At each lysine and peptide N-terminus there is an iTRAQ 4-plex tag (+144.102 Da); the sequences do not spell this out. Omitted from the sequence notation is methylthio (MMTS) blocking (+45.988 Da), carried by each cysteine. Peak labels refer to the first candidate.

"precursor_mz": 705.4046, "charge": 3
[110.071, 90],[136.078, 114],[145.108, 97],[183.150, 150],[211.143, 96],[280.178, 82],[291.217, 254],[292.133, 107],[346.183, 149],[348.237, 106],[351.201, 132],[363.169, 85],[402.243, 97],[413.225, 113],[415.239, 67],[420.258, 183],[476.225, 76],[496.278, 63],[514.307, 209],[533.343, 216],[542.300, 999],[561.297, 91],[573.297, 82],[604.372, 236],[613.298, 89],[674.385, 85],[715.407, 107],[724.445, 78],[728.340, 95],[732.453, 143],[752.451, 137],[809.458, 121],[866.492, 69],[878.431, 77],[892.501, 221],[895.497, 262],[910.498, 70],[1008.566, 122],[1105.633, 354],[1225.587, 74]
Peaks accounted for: 291.22 y1 +K; 420.26 y2 +E; 533.34 y3 +L; 604.37 y4 +A; 895.50 y6 +YQ; 1008.57 y7 +I; 1105.63 y8 +P; 346.18 b2 +NS; 542.30 b4 +PV; 752.45 b6 +PI; 809.46 b7 +G; 910.50 b8 +T; 402.24 y2-18; 715.41 y5-17; 496.28 y7-17^2; 892.50 b8-18; 415.24 a3; 514.31 a4; 724.45 a6; 183.15 internal-PI-28; 211.14 internal-PI; 573.30 internal-PIYQA; 136.08 immonium Y; 145.11 cleaved tag
Peptide: NSPVPIGTVPIYQALEK - 99%
Mods: only the fixed ones
Elemental formula: C92[13C]6H160N22[15N]2O27
Precursor mass error: -5.1 ppm
Explained intensity: 75%
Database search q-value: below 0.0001
Protein's organism: Acidithiobacillus ferrooxidans
Stretches of unproven order: N1-S2, P3-V4, P5-I6, Y12-Q13

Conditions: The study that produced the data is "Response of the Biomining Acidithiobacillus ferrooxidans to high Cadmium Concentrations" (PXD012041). The specimen is from Acidithiobacillus ferrooxidans ATCC 53993. Sample details: strain: ATCC 53993; material: cells; itraq mix: control (114), adapted to 100 mM CdSO4 (115), 60 min shock in 75 mM CdSO4 (116). Protease for the digest: trypsin. The instrument in this experiment was TripleTOF 5600.